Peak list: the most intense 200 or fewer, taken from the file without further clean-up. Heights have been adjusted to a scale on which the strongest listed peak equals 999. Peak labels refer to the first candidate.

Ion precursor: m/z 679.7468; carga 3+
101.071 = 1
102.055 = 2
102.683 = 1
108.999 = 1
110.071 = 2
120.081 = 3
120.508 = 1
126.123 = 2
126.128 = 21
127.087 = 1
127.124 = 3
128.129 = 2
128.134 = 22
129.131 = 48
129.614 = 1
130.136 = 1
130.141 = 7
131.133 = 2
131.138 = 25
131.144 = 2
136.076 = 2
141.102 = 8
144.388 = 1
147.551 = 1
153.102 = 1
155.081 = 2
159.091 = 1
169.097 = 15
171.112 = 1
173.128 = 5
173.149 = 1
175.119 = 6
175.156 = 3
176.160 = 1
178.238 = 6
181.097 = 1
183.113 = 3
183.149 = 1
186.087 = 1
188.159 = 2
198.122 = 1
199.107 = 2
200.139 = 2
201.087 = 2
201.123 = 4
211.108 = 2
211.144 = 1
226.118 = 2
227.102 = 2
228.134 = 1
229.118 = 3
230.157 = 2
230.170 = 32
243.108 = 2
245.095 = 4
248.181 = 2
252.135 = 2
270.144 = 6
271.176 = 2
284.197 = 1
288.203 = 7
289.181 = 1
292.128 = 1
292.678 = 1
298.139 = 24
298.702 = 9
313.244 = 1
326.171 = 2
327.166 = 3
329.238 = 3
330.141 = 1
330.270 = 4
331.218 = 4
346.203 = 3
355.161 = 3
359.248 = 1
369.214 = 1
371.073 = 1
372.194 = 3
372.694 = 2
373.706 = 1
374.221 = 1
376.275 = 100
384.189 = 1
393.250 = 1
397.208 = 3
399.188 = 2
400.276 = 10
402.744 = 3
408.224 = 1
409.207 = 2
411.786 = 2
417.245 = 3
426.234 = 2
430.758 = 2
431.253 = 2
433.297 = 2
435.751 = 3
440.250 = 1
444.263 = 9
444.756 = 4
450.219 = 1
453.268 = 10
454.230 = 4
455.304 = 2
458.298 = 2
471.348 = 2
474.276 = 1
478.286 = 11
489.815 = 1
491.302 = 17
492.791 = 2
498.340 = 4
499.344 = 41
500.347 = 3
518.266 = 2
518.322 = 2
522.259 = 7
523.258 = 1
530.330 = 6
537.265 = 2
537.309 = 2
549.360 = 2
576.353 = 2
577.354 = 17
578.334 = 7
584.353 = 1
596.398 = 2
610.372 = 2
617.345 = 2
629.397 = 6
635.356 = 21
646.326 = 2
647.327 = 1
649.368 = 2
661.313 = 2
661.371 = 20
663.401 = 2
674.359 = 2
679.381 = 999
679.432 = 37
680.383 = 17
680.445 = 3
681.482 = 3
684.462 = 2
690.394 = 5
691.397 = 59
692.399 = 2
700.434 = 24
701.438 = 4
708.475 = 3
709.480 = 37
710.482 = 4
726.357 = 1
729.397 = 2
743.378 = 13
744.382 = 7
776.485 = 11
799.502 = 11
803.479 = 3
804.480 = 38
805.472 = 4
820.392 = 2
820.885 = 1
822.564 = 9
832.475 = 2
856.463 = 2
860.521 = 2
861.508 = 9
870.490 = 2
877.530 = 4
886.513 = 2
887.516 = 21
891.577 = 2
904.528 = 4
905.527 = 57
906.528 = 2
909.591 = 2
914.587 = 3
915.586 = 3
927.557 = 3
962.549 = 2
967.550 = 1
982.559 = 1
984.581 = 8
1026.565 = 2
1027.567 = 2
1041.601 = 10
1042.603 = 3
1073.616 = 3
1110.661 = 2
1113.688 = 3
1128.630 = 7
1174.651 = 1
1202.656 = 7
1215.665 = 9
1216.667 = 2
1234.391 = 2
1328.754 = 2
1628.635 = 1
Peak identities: y(1) +R 175.12, y(2) +L 288.20, y(3) +E 417.25, y(4) +L 530.33, y(5) +V 629.40, y(6) +A 700.43, y(7) +V 799.50, y(8) +Q 927.56, y(9) +G 984.58, y(9)^2+ 492.79, y(10) +G 1041.60, y(11) +S 1128.63, y(12) +S 1215.67, y(13) +L 1328.75, b(1) +[TMT6plex]-V 329.24, b(2) +A 400.28, b(3) +V 499.34, b(4) +P 596.40, b(5) +L 709.48, b(6) +L 822.56, b(7) +S 909.59, b(10) +SGG 1110.66, y(2)-NH3 271.18, y(9)-NH3 967.55, b(7)-H2O 891.58, a(3) 471.35, a(5) 681.48, int GGQ 243.11, int AVL 284.20, int SGGQ 330.14, Q immonium 101.07, E immonium 102.06, intact tag 230.17, tag reporter 126.12, tag reporter 126.13, tag reporter 127.12, tag reporter 128.13, tag reporter 128.13, tag reporter 129.13, tag reporter 130.14, tag reporter 130.14, tag reporter 131.13, tag reporter 131.14, tag reporter 131.14, b(3) isotope 500.35, y(6) isotope 701.44, b(5) isotope 710.48, y(10) isotope 1042.60, y(12) isotope 1216.67
First choice: [TMT6plex]-VAVPLLSSGGQVAVLELR
P(correct): 99%
Modifications: a TMT 6/10/11-plex tag on the N-terminus | Elemental formula: C89[13C]4H162N23[15N]O26 | Theoretical neutral mass: 2036.2197 Da | Share of listed intensity explained: 18% | Bonds covered: 17 of 17 | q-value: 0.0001 | Organism: Felis catus | Stretches of unproven order: none

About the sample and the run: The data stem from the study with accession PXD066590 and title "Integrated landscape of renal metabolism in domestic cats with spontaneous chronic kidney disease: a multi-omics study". The specimen is from Felis catus. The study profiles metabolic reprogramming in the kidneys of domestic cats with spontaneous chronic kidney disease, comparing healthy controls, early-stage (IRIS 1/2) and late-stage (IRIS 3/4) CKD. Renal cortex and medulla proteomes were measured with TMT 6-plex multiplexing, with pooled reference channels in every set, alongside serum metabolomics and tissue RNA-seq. The peptides come from proteins digested with trypsin. The data come from Orbitrap Fusion Lumos.